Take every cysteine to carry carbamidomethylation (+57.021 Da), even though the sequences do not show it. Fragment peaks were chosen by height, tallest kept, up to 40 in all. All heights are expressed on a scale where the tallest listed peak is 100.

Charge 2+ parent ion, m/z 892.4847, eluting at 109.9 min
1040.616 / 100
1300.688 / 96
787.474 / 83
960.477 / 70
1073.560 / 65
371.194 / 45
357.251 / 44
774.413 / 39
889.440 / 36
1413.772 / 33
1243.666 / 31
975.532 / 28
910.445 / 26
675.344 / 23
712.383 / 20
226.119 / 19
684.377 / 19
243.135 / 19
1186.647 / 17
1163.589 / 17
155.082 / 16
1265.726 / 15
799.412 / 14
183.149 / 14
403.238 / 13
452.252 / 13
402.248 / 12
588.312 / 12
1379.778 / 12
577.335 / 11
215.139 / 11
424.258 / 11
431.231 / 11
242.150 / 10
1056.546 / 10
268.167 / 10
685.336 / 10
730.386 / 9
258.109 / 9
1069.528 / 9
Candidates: {"LEQLGGLLAN(+0.98)VSGELGGR": 0.99}
Modifications: deamidation on N10 | Calculated monoisotopic mass: 1782.9476 Da | Error: +4.1 ppm | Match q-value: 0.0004 | Protein match: EMILIN-1 (EMILIN1, Q9Y6C2) | Protein positions: 446-463 | Observed mass: 1782.955 Da
Peak annotations:
1040.616 / 100 "unknown"
1300.688 / 96 "y14"
787.474 / 83 "unknown"
960.477 / 70 "y10"
1073.560 / 65 "y11"
371.194 / 45 "b3"
357.251 / 44 "unknown"
774.413 / 39 "y8"
889.440 / 36 "y9"
1413.772 / 33 "y15"
1243.666 / 31 "y13"
975.532 / 28 "unknown"
910.445 / 26 "unknown"
675.344 / 23 "y7"
712.383 / 20 "unknown"
226.119 / 19 "unknown"
684.377 / 19 "unknown"
243.135 / 19 "b2"
1186.647 / 17 "y12"
1163.589 / 17 "unknown"
155.082 / 16 "unknown"
1265.726 / 15 "unknown"
799.412 / 14 "unknown"
183.149 / 14 "unknown"
403.238 / 13 "unknown"
452.252 / 13 "unknown"
402.248 / 12 "y4"
588.312 / 12 "y6"
1379.778 / 12 "unknown"
577.335 / 11 "unknown"
215.139 / 11 "a2"
424.258 / 11 "unknown"
431.231 / 11 "unknown"
242.150 / 10 "int(QL)"
1056.546 / 10 "unknown"
268.167 / 10 "unknown"
685.336 / 10 "unknown"
730.386 / 9 "unknown"
258.109 / 9 "int(EQ)"
1069.528 / 9 "unknown"

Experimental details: Biological source: Homo sapiens. Recorded for this sample: material: decellularized lung tissue. For digestion, trypsin was used. Data were collected with HCD fragmentation on Orbitrap Fusion Lumos.